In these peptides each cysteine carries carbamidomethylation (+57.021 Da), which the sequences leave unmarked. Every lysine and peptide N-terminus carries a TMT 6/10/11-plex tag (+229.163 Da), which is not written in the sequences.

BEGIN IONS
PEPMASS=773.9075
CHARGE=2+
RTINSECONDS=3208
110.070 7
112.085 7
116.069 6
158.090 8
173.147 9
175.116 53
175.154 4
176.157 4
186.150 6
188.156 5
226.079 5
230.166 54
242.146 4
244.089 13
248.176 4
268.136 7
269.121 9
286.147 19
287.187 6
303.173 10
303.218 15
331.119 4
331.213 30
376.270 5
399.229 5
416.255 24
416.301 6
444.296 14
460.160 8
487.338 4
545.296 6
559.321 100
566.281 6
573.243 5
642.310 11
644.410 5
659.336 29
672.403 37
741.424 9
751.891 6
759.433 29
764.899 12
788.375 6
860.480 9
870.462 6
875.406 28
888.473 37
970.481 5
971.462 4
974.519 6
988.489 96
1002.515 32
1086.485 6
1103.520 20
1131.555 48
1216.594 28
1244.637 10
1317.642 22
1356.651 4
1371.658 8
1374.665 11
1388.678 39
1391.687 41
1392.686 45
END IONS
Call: TLDISENEIQR
Reliability: firm, 99%
Formula: C62[13C]4H112N17[15N]O24; Precursor error: -12.7 ppm; Share of listed intensity explained: 76%; Cleavages seen: 10 of 10; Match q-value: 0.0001; Protein's organism: Mus musculus; Stretches of unproven order: none
Ion assignments: 112.085 -> imm(R-NH3), 158.090 -> y1-NH3+, 175.116 -> y1+, 226.079 -> int. EN-H2O, 230.166 -> cleaved tag, 242.146 -> int. IQ, 244.089 -> int. EN, 286.147 -> y2-NH3+, 303.173 -> y2+, 303.218 -> a1+, 331.119 -> int. SEN, 331.213 -> b1+, 399.229 -> y3-NH3+, 416.255 -> y3+, 416.301 -> a2+, 444.296 -> b2+, 460.160 -> int. SENE, 545.296 -> y4+, 559.321 -> b3+, 642.310 -> y5-NH3+, 644.410 -> a4+, 659.336 -> y5+, 672.403 -> b4+, 741.424 -> b5-H2O+, 759.433 -> b5+, 764.899 -> p-H2O++, 788.375 -> y6+, 860.480 -> a6+, 870.462 -> b6-H2O+, 875.406 -> y7+, 888.473 -> b6+, 970.481 -> y8-H2O+, 971.462 -> y8-NH3+, 974.519 -> a7+, 988.489 -> y8+, 1002.515 -> b7+, 1086.485 -> y9-NH3+, 1103.520 -> y9+, 1131.555 -> b8+, 1216.594 -> y10+, 1244.637 -> b9+

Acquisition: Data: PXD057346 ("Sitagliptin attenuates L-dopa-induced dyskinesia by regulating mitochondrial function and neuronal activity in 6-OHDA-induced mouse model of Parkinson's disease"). Organism(s): Mus musculus. The sample: run type: fraction series; material: striatum; mixed conditions: vehicle + L-dopa and sitagliptin + L-dopa; fraction: fraction 01. The proteins were cleaved with trypsin. MS instrument: Orbitrap Exploris 240 | fragmentation: HCD.